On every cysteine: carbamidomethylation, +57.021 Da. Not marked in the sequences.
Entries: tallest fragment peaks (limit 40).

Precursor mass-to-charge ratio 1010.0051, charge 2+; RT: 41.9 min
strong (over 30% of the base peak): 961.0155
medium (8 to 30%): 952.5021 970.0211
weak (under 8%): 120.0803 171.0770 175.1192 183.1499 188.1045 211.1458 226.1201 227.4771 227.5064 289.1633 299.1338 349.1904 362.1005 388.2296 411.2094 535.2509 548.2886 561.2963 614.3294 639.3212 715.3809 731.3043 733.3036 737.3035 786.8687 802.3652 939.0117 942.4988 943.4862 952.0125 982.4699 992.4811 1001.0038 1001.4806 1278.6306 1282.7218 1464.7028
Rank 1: RGQS(+79.97)LDNLIQVTPEVNR
Est. probability: 95%
Lower-ranked matches: nothing close
Elemental formula: C81H140N27O31P; Monoisotopic mass: 2017.9946 Da; From protein: Sciellin (SCEL, A0A3Q1LGF4); Neutral mass: 2017.996 Da; Residues the ladder does not order: R1-D6, N7-I9, Q10-V11, P13-E14
Peak identities:
- y1, 175.1192
- y2, 289.1633
- y3, 388.2296
- b4-98, 411.2094
- y5, 614.3294
- b6-98, 639.3212
- y6, 715.3809
- b6, 737.3035
- y8, 942.4988
- precursor-98^2+, 961.0155
- precursor-18^2+, 1001.0038
- precursor-17^2+, 1001.4806
- y11, 1282.7218

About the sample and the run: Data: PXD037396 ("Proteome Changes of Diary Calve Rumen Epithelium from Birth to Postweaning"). The sample under study is from Bos taurus. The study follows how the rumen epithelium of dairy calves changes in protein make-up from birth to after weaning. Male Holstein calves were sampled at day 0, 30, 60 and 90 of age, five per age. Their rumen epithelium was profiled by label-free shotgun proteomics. Sample conditions: strain: Holstein; material: rumen epithelium. The peptides result from digestion with trypsin. Instrument = Q Exactive HF; fragmentation = HCD.